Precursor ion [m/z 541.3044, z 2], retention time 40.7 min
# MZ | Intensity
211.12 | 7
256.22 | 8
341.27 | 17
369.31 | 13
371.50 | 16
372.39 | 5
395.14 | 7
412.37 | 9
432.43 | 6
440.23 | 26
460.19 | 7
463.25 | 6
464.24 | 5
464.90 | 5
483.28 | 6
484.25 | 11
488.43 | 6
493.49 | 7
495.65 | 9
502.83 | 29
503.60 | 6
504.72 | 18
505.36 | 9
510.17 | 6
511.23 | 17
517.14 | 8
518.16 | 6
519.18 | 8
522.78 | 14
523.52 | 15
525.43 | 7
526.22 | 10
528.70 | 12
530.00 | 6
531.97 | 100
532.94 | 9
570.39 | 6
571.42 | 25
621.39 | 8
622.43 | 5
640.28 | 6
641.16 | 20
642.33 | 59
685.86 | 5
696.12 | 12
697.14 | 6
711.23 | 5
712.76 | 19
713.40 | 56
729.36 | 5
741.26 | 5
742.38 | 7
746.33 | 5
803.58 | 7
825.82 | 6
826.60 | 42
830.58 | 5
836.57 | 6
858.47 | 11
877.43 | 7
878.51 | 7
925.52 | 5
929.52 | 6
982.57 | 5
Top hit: VGVLAASMEAK[+6.0201] [99%]
Formula: C40[13C]6H82N12O15S
Theoretical neutral mass: 1080.5945 Da
Precursor mass error: -0.2 ppm
Explained intensity: 52%
Protein match: LIM domain and actin-binding protein 1 (Lima1, Q9ERG0)
Location: 499-509
Residues the ladder does not order: none
Peaks accounted for: 256.22 is b3; 341.27 is a4; 369.31 is b4; 412.37 is a5; 440.23 is b5; 463.25 is y9 2+; 484.25 is y4; 511.23 is b6; 531.97 is p-H2O 2+; 570.39 is a7; 571.42 is y5; 642.33 is y6; 713.40 is y7; 729.36 is b8; 826.60 is y8; 858.47 is b9; 925.52 is y9; 929.52 is b10; 982.57 is y10

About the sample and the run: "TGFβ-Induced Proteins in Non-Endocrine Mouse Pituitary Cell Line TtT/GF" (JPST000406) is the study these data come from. Organism of origin: Mus musculus. Experimental condition: strain: TtT/GF; material: cultured cells; silac mix: vehicle (light) and SB431542 TGFβ receptor I inhibitor (heavy); fraction: fraction 11. Proteins were cut into peptides with trypsin. Data acquired on LTQ Orbitrap. Low-resolution MS/MS; allow 0.5 m/z on fragment masses.